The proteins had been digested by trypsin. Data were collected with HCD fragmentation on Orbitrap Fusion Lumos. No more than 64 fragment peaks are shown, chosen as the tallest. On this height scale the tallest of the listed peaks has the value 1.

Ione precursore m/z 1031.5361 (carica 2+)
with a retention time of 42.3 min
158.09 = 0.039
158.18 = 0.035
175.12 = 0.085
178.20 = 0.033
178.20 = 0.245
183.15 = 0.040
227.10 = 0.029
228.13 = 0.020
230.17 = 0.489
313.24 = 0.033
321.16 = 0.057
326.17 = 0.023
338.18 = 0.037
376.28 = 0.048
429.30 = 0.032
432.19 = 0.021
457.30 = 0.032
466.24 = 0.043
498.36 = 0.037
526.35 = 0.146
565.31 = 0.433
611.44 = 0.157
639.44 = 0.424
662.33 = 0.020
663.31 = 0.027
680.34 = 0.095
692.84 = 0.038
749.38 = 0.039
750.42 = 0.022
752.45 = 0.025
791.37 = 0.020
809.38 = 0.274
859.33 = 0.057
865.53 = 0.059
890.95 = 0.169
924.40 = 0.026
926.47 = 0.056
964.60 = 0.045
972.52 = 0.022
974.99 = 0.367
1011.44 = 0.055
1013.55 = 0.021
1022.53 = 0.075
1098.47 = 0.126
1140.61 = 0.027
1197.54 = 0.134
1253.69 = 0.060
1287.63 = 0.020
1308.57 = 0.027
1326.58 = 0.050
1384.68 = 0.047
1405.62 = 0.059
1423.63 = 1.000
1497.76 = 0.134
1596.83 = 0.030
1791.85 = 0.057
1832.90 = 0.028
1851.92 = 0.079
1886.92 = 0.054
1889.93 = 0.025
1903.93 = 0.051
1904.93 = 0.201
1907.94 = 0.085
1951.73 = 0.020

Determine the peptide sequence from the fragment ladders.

Precursor: m/z 1031.5361; charge: 2+; neutral mass: 2061.058 Da.

The y ladder begins at 19.018 (water plus a proton) and is read from the C-terminus:
y1 175.12: +156.10 = R
y2 338.18: +163.06 = Y
y3 466.24: +128.06 = Q
y4 565.31: +99.07 = V
y5 680.34: +115.03 = D
y6 809.38: +129.04 = E
y7 924.40: +115.02 = D
y8 1011.44: +87.04 = S
y9 1098.47: +87.03 = S
y10 1197.54: +99.07 = V
y11 1326.58: +129.04 = E
y12 1423.63: +97.05 = P
y14 1851.92: +428.29 = a gap that may be A + K(+229.16) (this step gives no order)
From the last y ion to the intact peptide (MH+): 210.14 = a gap that may be L/I + P (this step gives no order)

b series | from N-terminus | start H+ (1.007):
b? 639.44: +638.43 = an open gap
b? 865.53: +226.09 = a gap that may be E + P (this step gives no order)
b? 964.60: +99.07 = V
b? 1253.69: +289.09 = a gap that may be C(+57.02) + E (this step gives no order)
b? 1497.76: +244.07 = a gap that may be D + E, or M(+15.99) + P (this step gives no order)
b? 1596.83: +99.07 = V
The gap from the last b ion to the whole peptide (MH+, less water) is 447.22, which corresponds to an open gap

So far the sequence reads (210.14 Da)(428.29 Da)PEVSSDEDVQYR, with masses in place of the unread parts.

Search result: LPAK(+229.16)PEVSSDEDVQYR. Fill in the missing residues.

LP accounts for the 210.14 gap (calc. 210.137).
AK(+229.16) accounts for the 428.29 gap (calc. 428.295).
Whole peptide: calculated 2061.058 Da, measured 2061.058.

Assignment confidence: 0.99
Peak identities: 158.09 = y1-NH3, 175.12 = y1, 183.15 = a2, 227.10 = PE internal, 228.13 = VQ internal, 230.17 = tag ion, 321.16 = y2-NH3, 326.17 = PEV internal, 338.18 = y2, 429.30 = AK(+229.16) internal, 466.24 = y3, 526.35 = PAK(+229.16) internal, 565.31 = y4, 611.44 = a4, 639.44 = b4, 662.33 = y5-H2O, 663.31 = y5-NH3, 680.34 = y5, 749.38 = b12 2+, 752.45 = PAK(+229.16)PE internal, 791.37 = y6-H2O, 809.38 = y6, 865.53 = b6, 890.95 = y13 2+, 924.40 = y7, 926.47 = y14 2+, 964.60 = b7, 974.99 = y15 2+, 1011.44 = y8, 1022.53 = precursor-H2O 2+, 1098.47 = y9, 1197.54 = y10, 1253.69 = b10, 1308.57 = y11-H2O, 1326.58 = y11, 1405.62 = y12-H2O, 1423.63 = y12, 1497.76 = b12, 1596.83 = b13, 1851.92 = y14